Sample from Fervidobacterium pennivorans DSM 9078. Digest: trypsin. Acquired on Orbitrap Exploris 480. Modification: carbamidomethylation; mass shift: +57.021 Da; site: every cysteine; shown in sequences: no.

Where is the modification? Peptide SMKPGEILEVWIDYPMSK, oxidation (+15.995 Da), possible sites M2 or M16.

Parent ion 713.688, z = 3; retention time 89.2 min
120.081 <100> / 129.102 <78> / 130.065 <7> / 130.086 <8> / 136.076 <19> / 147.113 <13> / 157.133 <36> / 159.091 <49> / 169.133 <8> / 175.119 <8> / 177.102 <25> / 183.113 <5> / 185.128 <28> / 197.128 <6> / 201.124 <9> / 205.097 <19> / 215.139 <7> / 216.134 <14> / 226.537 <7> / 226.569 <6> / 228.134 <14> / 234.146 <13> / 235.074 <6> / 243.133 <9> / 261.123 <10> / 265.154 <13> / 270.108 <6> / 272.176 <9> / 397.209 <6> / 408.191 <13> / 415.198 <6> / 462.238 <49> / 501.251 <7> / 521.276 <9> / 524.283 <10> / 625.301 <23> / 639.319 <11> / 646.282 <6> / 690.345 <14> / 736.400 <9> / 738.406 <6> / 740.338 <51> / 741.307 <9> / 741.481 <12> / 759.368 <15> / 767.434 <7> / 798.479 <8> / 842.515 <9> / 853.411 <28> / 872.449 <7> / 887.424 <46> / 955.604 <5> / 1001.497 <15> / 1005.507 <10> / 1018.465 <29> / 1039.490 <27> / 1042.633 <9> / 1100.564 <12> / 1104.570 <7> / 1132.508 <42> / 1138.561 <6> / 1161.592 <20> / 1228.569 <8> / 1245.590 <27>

M2 bears the modification, and the peptide is SM(+15.99)KPGEILEVWIDYPMSK. Agreement with y4 at 462.238, y7 at 853.411 and y8 at 1039.490 is found for M2 but not for M16.

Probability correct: 99%
Fragment annotation: 129.102 -> y1-H2O; 130.086 -> y1-NH3; 136.076 -> immonium Y; 147.113 -> y1; 159.091 -> immonium W; 216.134 -> y2-H2O; 234.146 -> y2; 235.074 -> b2; 397.209 -> internal PGEI; 415.198 -> internal EVW; 462.238 -> y4; 501.251 -> b9++; 625.301 -> y5; 646.282 -> b6; 759.368 -> b7; 853.411 -> y7; 872.449 -> b8; 1001.497 -> b9; 1039.490 -> y8; 1100.564 -> b10; 1138.561 -> y9